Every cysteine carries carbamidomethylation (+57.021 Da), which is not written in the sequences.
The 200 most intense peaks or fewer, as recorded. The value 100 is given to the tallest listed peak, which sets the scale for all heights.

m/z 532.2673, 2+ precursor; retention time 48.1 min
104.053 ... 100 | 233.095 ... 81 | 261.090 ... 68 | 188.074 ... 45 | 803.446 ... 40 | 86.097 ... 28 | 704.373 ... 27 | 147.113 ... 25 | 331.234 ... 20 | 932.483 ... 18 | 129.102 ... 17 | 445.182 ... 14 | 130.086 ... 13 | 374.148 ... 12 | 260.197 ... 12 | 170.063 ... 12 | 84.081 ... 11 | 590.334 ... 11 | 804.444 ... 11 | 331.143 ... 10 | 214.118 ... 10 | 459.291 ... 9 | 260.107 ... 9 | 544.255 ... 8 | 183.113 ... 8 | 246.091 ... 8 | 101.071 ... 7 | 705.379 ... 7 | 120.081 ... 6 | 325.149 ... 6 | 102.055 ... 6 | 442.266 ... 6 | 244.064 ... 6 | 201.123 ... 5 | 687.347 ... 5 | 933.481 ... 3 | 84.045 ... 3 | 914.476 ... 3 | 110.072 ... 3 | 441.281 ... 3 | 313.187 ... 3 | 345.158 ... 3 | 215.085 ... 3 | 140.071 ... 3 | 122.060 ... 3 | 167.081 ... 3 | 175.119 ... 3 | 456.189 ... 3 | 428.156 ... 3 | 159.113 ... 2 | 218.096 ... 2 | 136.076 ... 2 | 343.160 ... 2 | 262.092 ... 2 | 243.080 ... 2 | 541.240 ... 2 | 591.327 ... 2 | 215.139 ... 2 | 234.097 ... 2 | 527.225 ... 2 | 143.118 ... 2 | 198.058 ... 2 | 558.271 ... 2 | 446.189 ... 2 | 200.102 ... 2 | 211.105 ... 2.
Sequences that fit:
* MEVNMQALK (0.99)
Mods: none
Theoretical neutral mass: 1062.5202 Da
Precursor mass error: -0.1 ppm
Bond coverage: 8 of 8
Organism: Dreissena polymorpha
Order not shown by the fragments: none
Peak labels: 104.053 = imm M; 233.095 = a2; 261.090 = b2; 803.446 = y7; 86.097 = imm L/I; 704.373 = y6; 147.113 = y1; 331.234 = y3; 932.483 = y8; 129.102 = y1-18; 445.182 = int. NMQA; 130.086 = y1-17; 374.148 = int. NMQ; 260.197 = y2; 84.081 = imm K-17; 590.334 = y5; 804.444 = y7+i; 331.143 = int. MQA; 214.118 = int. VN; 459.291 = y4; 260.107 = int. MQ; 246.091 = int. NM; 101.071 = imm Q; 705.379 = y6+i; 325.149 = int. EVN-18; 102.055 = imm E; 442.266 = y4-17; 687.347 = y6-17; 933.481 = y8+i; 84.045 = imm E-18; 914.476 = y8-18; 441.281 = y4-18; 313.187 = int. QAL; 345.158 = int. VNM; 456.189 = b4-18; 218.096 = int. NM-28; 343.160 = int. EVN; 262.092 = b2+i; 243.080 = b2-18; 234.097 = a2+i; 446.189 = int. NMQA+i; 200.102 = int. QA

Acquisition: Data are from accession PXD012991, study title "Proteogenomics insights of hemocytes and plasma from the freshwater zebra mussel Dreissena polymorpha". Organism of origin: Dreissena polymorpha. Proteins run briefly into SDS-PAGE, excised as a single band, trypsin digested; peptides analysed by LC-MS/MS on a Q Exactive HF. Peptides were generated by digestion with trypsin.